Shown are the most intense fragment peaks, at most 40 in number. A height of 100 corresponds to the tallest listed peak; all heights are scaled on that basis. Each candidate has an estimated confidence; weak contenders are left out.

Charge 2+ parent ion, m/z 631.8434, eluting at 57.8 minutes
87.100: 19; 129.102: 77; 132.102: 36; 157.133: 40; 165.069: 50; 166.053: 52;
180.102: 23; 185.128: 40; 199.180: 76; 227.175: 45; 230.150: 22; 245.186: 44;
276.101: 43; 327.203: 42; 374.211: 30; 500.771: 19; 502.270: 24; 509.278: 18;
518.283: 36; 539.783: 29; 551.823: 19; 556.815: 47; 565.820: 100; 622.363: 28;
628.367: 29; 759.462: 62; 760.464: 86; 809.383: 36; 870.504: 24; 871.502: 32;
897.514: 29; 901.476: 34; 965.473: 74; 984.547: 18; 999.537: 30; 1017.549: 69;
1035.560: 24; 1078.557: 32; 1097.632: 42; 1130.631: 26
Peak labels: 157.133 is a2, 166.053 is y1, 185.128 is b2, 539.783 is y10 2+, 809.383 is y7, 897.514 is b9, 901.476 is y9-CH4SO, 965.473 is y9, 984.547 is b10, 1078.557 is y10, 1097.632 is b11
Proposed peptide: ALLGVERASSLM[Oxidation]
Estimated confidence: very high, 99%
Modifications: oxidation on M12 | Mass error: +1.8 ppm | Bond coverage: 6 of 11 | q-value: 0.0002 | From protein: Lymphocyte antigen 6E (LY6E, Q16553) | Position in protein: 11-22 | Taxon: Homo sapiens | Neutral mass: 1261.672 Da

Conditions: The sample was prepared from Homo sapiens. Recorded for this sample: run type: fraction series; strain: SK-N-MC expressing HLA-A*02:01; material: cells; health: Ewing sarcoma; treatment: interferon gamma; dose: 100 IU/mL; time: 24 h; extract: HLA class I peptides (bb7.2 immunoprecipitation); fraction: 4. The spectra come from peptides that were not subjected to protease digestion. MS/MS on Orbitrap Fusion, fragmentation by HCD.